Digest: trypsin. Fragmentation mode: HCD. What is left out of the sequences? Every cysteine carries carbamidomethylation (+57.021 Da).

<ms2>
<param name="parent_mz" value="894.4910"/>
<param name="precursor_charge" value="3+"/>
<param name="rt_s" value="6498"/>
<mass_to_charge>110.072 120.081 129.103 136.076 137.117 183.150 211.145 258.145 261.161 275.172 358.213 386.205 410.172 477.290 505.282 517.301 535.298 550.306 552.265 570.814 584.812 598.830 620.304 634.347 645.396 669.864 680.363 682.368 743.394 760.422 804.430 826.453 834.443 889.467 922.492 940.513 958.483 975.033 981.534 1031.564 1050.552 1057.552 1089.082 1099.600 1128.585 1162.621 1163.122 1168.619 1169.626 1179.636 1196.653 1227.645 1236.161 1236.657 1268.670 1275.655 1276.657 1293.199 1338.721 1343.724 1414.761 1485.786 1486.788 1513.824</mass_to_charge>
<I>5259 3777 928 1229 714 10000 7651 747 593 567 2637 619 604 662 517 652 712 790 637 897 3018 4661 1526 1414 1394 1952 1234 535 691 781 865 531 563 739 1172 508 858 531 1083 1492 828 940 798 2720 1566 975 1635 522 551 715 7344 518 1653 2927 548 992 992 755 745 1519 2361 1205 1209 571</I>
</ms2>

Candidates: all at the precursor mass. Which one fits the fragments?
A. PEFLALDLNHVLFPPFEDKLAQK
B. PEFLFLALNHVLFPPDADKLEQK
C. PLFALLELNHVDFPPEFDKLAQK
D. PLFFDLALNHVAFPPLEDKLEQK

D, sequence PLFFDLALNHVAFPPLEDKLEQK. Matching the b and y ions to the spectrum gives 2 for A, 4 for B, 6 for C and 29 for D.

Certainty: 0.90
Annotation:
110.072,imm(H)
120.081,imm(F)
129.103,y1-H2O
183.150,a2
211.145,b2
258.145,y2-NH3
261.161,LF internal
275.172,y2
358.213,b3
386.205,y3-H2O
410.172,FFD internal
477.290,a4
505.282,b4
517.301,y4
550.306,y9 2+
552.265,PPLED internal
584.812,b10 2+
598.830,y10 2+
620.304,b5
634.347,b11 2+
645.396,y5
669.864,b12 2+
680.363,PPLEDK internal
743.394,b13 2+
760.422,y6
804.430,b7
889.467,y7
975.033,y17 2+
1031.564,b9
1089.082,y19 2+
1099.600,y9
1162.621,y20 2+
1163.122,y20 2+ isotope
1168.619,b10
1169.626,b10 isotope
1179.636,y10-NH3
1196.653,y10
1227.645,y21-NH3 2+
1236.161,y21 2+
1236.657,y21 2+ isotope
1338.721,b12
1343.724,y11
1414.761,y12
1485.786,b13
1486.788,b13 isotope
1513.824,y13